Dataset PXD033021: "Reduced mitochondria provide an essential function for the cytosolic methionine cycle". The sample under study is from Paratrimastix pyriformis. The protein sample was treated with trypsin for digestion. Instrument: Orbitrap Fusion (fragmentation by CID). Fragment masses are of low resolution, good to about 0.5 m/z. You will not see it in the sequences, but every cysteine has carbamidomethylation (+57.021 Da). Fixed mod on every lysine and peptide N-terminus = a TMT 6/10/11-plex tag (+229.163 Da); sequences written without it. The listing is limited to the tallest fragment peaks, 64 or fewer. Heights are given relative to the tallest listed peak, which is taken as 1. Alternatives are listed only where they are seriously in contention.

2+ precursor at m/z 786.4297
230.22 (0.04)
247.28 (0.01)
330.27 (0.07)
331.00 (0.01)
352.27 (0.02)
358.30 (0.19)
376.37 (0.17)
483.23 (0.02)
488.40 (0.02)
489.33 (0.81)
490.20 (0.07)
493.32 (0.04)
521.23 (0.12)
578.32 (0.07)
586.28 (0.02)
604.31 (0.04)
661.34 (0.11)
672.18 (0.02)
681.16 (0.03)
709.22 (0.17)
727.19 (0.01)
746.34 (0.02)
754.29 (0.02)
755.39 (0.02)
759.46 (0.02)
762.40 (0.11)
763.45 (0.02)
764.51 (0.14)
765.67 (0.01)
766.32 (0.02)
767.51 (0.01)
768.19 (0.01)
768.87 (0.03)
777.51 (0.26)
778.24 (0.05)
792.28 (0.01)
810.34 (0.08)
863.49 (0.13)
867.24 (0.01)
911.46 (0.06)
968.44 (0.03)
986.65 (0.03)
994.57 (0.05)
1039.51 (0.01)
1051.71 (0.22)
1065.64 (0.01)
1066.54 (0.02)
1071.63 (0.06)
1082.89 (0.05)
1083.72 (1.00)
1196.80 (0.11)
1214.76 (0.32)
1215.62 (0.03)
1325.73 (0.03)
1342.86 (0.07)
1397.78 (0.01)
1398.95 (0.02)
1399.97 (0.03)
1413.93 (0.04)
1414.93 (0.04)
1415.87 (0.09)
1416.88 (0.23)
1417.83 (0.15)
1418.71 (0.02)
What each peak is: 376.37 y1, 489.33 y2, 604.31 y3, 661.34 y4, 762.40 y5, 863.49 y6, 994.57 y7, 1051.71 y8, 1214.76 y9, 358.30 b1, 521.23 b2, 578.32 b3, 709.22 b4, 810.34 b5, 911.46 b6, 968.44 b7, 1083.72 b8, 586.28 y3-H2O, 330.27 a1, 493.32 a2, 1196.80 b9 or y9-H2O, 777.51 parent-H2O^2+, 490.20 y2 iso1, 763.45 y5 iso1, 1215.62 y9 iso1
Rank 1: QYGMTTGDIK
How sure: confident, 99%
Other contenders: none in contention
Molecular formula: C63[13C]8H116N14[15N]2O21S
Theoretical neutral mass: 1570.8431 Da
Bond coverage: 9 of 9
Protein: ARM repeat superfamily protein (PAPYR_868, A0ABQ8UY07)
Position in protein: 550-559
Order not fixed by the main ion series: none